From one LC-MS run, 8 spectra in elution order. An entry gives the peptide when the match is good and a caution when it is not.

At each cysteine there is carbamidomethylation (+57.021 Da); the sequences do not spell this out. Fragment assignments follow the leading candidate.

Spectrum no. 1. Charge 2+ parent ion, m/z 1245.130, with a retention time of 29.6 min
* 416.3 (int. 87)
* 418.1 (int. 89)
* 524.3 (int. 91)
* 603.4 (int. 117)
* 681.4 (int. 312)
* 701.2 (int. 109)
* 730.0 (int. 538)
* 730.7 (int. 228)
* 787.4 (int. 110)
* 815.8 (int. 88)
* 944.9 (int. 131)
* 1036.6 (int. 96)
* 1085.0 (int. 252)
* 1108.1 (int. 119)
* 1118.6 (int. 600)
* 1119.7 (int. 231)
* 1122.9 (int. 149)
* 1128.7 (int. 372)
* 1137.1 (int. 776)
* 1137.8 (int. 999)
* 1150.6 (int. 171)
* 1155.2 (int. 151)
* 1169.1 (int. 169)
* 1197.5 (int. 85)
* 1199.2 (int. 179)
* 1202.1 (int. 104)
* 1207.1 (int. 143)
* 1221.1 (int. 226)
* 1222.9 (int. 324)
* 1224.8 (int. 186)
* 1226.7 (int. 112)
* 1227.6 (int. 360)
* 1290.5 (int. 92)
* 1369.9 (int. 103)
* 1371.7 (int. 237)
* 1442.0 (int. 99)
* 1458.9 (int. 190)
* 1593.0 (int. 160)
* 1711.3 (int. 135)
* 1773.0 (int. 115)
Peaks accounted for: 1137.1 [y24++], 1118.6 [y12], 730.0 [y15++], 681.4 [y7], 1371.7 [b14], 1119.7 [y12 isotope], 1458.9 [y15], 787.4 [y16++], 701.2 [b7], 1369.9 [y14-H2O], 1442.0 [y15-NH3], 1036.6 [y22++], 418.1 [b4], 1197.5 [b13-H2O]
Peptide: TDSNPSVASGDAIRPAVVAPGHGTGR
P(correct): 90%

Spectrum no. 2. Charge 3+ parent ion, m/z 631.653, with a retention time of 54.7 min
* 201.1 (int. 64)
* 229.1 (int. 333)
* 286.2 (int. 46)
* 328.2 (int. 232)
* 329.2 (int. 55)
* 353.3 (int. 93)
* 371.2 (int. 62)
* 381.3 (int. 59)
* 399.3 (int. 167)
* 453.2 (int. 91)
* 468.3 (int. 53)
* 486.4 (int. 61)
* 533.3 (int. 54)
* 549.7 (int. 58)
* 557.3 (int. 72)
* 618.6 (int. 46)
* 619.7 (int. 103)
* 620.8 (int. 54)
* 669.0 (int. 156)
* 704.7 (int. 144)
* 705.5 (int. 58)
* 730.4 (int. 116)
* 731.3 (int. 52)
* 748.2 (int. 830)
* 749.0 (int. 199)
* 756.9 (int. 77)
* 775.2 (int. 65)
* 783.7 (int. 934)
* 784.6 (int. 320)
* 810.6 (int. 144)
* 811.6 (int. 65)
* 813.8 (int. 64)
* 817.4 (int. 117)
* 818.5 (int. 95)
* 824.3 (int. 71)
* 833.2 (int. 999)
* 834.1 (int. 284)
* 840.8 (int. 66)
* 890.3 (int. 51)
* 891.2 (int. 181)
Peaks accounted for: 833.2 [y16++], 783.7 [y15++], 748.2 [y14++], 229.1 [b2], 328.2 [b3], 399.3 [b4], 669.0 [y12++], 704.7 [y13++], 817.4 [y7], 730.4 [y6], 557.3 [b6], 201.1 [a2], 371.2 [a4], 486.4 [b5], 381.3 [b4-H2O], 468.3 [b5-H2O], 731.3 [y6 isotope]
Peptide: LDVASATAFSLSPDYAHK
P(correct): 99%

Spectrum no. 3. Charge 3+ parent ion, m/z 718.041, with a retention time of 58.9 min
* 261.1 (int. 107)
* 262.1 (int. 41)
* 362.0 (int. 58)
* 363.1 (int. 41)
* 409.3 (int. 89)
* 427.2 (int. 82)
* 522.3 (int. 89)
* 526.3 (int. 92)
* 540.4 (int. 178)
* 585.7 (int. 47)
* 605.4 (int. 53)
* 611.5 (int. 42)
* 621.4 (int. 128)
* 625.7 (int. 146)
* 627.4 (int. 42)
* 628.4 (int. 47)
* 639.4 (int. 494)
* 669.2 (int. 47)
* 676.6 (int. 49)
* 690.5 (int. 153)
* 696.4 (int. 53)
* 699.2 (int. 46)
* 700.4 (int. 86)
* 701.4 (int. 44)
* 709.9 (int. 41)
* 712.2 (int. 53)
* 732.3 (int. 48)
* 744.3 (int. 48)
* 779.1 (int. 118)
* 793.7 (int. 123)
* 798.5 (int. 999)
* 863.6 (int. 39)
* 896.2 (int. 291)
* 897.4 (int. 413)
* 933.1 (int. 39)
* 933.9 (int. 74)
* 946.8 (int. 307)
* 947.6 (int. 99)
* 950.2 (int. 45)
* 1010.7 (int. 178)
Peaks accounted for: 946.8 [y18++], 896.2 [y17++], 261.1 [b2], 526.3 [y10++], 362.0 [b3], 712.2 [precursor-H2O+++], 628.4 [y6], 627.4 [b6-H2O], 933.1 [b18++]
Peptide: LM(+15.99)TPGELTNEHVDAVIAGLR
P(correct): 90%

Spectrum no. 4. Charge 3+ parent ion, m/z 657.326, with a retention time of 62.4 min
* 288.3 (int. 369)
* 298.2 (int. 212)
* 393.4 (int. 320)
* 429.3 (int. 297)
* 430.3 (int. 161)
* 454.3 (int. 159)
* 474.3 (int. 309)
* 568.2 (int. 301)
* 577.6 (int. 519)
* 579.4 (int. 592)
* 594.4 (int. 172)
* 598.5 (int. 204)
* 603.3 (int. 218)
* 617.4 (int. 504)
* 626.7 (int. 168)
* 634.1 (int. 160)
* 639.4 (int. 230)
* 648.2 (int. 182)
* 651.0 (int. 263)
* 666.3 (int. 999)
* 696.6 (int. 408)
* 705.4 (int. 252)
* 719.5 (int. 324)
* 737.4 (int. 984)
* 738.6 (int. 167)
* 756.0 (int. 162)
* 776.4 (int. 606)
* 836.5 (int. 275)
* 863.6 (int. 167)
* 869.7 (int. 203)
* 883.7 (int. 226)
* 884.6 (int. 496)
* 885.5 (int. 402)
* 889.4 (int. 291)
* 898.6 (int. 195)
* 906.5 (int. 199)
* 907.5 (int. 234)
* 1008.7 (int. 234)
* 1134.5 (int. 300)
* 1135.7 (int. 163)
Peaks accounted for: 666.3 [y5], 737.4 [y6], 579.4 [y4], 617.4 [b12++], 696.6 [b14++], 393.4 [y3], 568.2 [b11++], 1134.5 [b11], 889.4 [b17-H2O++ or y8-H2O], 836.5 [y7], 907.5 [y8], 898.6 [b17++], 738.6 [y6 isotope], 1135.7 [b11 isotope], 634.1 [y11-H2O++ or y17+++], 454.3 [y8++]
Peptide: AFAHTASYDVAVASWFAR
P(correct): 90%

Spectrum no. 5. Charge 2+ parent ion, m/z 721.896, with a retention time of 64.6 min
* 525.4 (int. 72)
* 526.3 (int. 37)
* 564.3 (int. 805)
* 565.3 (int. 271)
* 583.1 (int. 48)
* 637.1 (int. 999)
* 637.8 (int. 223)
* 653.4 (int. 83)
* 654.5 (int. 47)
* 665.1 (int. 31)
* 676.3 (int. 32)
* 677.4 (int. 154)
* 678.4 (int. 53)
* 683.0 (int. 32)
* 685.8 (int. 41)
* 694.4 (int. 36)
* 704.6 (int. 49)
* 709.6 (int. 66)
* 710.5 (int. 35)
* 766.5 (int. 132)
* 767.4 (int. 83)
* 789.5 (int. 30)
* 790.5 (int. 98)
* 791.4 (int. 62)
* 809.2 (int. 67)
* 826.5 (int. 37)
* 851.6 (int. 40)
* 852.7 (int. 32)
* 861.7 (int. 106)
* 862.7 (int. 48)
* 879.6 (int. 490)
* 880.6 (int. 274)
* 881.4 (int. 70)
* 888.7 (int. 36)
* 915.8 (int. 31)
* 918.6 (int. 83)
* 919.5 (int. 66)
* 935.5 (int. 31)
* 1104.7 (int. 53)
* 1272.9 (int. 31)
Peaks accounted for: 637.1 [y10++], 564.3 [y4], 879.6 [b8], 880.6 [b8 isotope], 565.3 [y4 isotope], 677.4 [y5], 766.5 [b7], 861.7 [b8-H2O], 790.5 [y6], 767.4 [b7 isotope], 653.4 [b6], 918.6 [y7], 525.4 [b5], 791.4 [y6 isotope], 1104.7 [y8], 678.4 [y5 isotope], 654.5 [b6 isotope], 851.6 [a8], 1272.9 [y10]
Peptide: GIPAWQLLPYER
P(correct): 99%

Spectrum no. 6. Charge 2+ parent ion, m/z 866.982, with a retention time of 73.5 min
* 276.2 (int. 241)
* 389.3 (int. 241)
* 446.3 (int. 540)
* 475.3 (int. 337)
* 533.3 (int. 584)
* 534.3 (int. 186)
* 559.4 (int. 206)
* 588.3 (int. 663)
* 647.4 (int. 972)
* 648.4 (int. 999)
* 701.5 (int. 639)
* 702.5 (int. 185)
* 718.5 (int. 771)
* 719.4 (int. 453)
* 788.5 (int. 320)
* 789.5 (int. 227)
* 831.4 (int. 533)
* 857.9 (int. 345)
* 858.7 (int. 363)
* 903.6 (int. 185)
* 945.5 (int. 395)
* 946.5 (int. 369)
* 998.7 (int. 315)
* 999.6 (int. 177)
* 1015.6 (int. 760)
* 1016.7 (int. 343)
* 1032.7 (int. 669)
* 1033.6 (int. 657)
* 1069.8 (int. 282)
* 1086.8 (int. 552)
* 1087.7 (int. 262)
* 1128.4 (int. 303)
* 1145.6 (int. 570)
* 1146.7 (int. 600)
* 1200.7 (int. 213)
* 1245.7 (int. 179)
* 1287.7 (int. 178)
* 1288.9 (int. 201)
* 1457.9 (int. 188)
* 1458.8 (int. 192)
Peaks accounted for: 647.4 [y6], 718.5 [y7], 1015.6 [b9], 1032.7 [y10], 588.3 [b5], 701.5 [b6], 533.3 [y5], 1145.6 [y11], 1086.8 [b10], 446.3 [y4], 831.4 [y8], 719.4 [y7 isotope], 945.5 [y9], 857.9 [precursor-H2O++], 1016.7 [b9 isotope], 788.5 [b7], 1087.7 [b10 isotope], 276.2 [y2], 389.3 [y3], 1200.7 [b11], 1458.8 [b14 isotope], 1457.9 [b14], 534.3 [y5 isotope], 702.5 [b6 isotope], 1287.7 [b12]
Peptide: LIDFVLSNLANSGLTR
P(correct): 99%

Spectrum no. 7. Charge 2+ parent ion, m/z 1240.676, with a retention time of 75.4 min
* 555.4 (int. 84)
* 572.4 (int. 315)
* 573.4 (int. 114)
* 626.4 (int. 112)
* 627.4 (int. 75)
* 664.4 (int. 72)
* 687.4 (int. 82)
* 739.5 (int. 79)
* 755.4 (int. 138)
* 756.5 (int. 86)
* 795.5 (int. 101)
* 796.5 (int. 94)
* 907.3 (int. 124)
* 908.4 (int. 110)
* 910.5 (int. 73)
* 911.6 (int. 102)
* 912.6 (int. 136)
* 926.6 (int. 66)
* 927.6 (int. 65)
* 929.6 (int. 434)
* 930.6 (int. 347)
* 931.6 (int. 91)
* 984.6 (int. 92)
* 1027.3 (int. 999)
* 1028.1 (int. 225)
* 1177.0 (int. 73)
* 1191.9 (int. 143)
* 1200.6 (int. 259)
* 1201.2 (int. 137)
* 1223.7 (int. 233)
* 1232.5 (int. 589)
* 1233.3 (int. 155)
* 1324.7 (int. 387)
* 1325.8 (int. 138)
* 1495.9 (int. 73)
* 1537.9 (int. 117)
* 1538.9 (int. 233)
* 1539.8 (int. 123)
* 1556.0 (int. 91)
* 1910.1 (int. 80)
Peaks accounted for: 1232.5 [precursor-NH3++], 929.6 [y7], 572.4 [y4], 912.6 [y7-NH3], 1537.9 [y13-NH3], 573.4 [y4 isotope], 911.6 [y7-H2O], 795.5 [b8-H2O], 555.4 [y4-NH3], 687.4 [y5], 910.5 [y16-H2O++], 926.6 [b9]
Peptide: EALDLTGLLPSQVVDIEDQLRR
P(correct): 60%

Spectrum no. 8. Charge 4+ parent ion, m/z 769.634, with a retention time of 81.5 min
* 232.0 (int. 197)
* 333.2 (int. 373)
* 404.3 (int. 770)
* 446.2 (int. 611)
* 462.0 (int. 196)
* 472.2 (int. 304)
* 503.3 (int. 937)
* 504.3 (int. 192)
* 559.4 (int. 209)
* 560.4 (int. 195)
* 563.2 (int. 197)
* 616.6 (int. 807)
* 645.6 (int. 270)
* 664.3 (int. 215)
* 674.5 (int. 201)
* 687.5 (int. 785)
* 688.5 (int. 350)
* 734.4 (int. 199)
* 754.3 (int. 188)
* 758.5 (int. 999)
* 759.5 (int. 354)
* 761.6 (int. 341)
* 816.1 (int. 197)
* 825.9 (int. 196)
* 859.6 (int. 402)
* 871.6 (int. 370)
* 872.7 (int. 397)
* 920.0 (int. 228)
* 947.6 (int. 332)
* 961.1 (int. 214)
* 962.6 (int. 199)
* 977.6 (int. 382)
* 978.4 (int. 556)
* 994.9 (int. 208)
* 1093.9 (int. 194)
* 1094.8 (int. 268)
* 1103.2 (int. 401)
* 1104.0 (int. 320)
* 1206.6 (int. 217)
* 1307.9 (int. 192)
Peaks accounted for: 758.5 [y8], 503.3 [y5], 616.6 [y6], 687.5 [y7], 404.3 [y4], 978.4 [y20++], 1103.2 [b19++], 871.6 [y9], 759.5 [y8 isotope], 688.5 [y7 isotope], 994.9 [b17-H2O++], 504.3 [y5 isotope]
Peptide: YRDDYCTFNDDIQGTAAVVLAALVSAVK
P(correct): 90%

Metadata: The origin of the sample is Cutibacterium granulosum DSM 20700. Proteins were subjected to digestion with trypsin. The peptide ions were fragmented by CID; the mass spectrometer was Orbitrap Fusion Lumos. Fragments were measured at unit resolution, so match them within 0.5 m/z.